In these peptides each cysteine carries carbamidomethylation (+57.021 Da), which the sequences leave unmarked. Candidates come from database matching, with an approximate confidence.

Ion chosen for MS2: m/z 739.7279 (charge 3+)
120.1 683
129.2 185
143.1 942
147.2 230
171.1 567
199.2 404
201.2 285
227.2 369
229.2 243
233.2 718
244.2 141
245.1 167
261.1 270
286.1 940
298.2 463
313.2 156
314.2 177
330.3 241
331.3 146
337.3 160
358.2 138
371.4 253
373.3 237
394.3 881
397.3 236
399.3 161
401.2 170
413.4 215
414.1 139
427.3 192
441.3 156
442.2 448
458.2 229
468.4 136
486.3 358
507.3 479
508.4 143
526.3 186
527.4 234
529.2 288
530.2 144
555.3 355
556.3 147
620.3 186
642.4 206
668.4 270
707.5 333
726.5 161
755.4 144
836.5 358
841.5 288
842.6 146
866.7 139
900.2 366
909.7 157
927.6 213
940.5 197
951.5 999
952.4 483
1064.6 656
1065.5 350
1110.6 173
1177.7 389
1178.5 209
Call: GLDLSPTNELLIDESLIGW[+3.9949]K [90%]
Mods: oxidation to kynurenine on W19
Molecular formula: C99H161N23O34
Monoisotopic mass: 2216.1576 Da
Mass error: +1.9 ppm
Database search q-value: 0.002
Measured neutral mass: 2216.162 Da
Peak assignments: y1-18 (129.2); a2 (143.1); y1 (147.2); b2 (171.1); b3 (286.1); y2 (337.3); y3 (394.3); b4 (399.3); b5 (486.3); y4 (507.3); y4+i (508.4); y5 (620.3); y6 (707.5); y7 (836.5); y15^2 (866.7); b9 (927.6); y8 (951.5); y8+i (952.4); y9 (1064.6); y9+i (1065.5); y10 (1177.7)

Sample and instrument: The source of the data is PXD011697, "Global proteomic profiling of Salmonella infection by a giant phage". Taxonomy: Salmonella phage SPN3US. Protease: trypsin. Instrument = Orbitrap Fusion Lumos. Fragment tolerance: 0.5 m/z.